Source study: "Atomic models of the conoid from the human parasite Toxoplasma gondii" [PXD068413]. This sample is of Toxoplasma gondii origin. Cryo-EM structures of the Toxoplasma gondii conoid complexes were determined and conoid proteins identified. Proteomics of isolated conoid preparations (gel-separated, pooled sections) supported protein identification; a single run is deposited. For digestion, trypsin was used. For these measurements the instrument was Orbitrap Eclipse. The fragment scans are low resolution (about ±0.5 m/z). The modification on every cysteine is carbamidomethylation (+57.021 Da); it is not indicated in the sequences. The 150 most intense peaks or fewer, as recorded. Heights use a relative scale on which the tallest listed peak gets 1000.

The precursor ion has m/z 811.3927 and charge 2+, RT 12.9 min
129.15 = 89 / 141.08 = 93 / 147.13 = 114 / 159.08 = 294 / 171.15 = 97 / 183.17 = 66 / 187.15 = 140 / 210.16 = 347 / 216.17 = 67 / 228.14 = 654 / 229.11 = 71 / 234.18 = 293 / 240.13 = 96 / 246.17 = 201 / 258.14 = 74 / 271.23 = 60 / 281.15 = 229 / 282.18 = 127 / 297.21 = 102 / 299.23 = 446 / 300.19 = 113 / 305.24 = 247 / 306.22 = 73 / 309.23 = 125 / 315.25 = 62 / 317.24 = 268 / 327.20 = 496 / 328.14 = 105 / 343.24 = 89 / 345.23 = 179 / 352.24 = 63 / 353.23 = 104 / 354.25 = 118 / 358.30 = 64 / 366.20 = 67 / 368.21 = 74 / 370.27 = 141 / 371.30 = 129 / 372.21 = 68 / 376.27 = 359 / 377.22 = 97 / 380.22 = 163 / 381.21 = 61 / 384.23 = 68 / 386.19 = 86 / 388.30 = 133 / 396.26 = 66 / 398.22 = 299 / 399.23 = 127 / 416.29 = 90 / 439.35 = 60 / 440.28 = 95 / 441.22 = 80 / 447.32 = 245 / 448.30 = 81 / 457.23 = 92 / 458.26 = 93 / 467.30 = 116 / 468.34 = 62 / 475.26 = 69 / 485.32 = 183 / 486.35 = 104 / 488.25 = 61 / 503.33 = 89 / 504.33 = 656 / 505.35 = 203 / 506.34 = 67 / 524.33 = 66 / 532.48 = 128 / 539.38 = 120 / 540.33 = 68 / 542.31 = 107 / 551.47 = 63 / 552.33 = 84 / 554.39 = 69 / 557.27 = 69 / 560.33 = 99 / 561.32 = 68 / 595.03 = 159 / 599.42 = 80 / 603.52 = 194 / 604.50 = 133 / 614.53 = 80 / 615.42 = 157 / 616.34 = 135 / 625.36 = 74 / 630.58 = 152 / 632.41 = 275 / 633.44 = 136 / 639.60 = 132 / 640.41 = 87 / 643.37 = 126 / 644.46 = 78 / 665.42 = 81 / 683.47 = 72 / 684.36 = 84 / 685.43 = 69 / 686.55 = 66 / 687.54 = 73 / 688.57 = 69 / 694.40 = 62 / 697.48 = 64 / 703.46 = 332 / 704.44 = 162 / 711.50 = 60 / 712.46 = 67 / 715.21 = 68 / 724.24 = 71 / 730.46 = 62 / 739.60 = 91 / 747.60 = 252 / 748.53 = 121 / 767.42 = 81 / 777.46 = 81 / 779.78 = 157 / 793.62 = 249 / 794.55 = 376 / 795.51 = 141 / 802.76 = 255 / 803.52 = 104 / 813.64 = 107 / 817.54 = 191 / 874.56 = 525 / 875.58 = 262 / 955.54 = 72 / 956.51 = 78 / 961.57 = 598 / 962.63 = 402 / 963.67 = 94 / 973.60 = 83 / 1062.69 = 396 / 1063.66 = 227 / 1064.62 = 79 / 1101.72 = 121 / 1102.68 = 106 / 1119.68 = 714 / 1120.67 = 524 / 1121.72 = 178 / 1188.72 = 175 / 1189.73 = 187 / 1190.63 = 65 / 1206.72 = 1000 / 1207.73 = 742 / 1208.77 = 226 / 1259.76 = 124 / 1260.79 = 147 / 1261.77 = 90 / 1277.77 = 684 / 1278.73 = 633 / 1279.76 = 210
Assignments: 147.13 y1 +K, 234.18 y2 +S, 305.24 y3 +A, 376.27 y4 +A, 447.32 y5 +A, 504.33 y6 +G, 632.41 y7 +Q, 703.46 y8 +A, 817.54 y9 +N, 874.56 y10 +G, 961.57 y11 +S, 1062.69 y12 +T, 1119.68 y13 +G, 1206.72 y14 +S, 1277.77 y15 +A, 639.60 y15++, 159.08 b2 +GT, 246.17 b3 +S, 345.23 b4 +V, 416.29 b5 +A, 503.33 b6 +S, 560.33 b7 +G, 129.15 y1-H2O, 216.17 y2-H2O, 358.30 y4-H2O, 615.42 y7-NH3, 141.08 b2-H2O, 228.14 b3-H2O, 327.20 b4-H2O, 398.22 b5-H2O, 485.32 b6-H2O, 542.31 b7-H2O, 643.37 b8-H2O, 730.46 b9-H2O, 317.24 a4, 388.30 a5, 475.26 a6, 802.76 precursor-H2O++, 377.22 y4 isotope, 448.30 y5 isotope, 505.35 y6 isotope, 704.44 y8 isotope, 875.58 y10 isotope, 962.63 y11 isotope, 1063.66 y12 isotope, 1120.67 y13 isotope, 1207.73 y14 isotope, 1278.73 y15 isotope
ID: GTSVASGTSGNAQGAAASK
Reliability: 99%
Other contenders: n/a
Modified residues: none; Precursor error: +0.3 ppm; Explained intensity: 56%; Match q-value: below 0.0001; Residues whose order the peaks leave open: G1-T2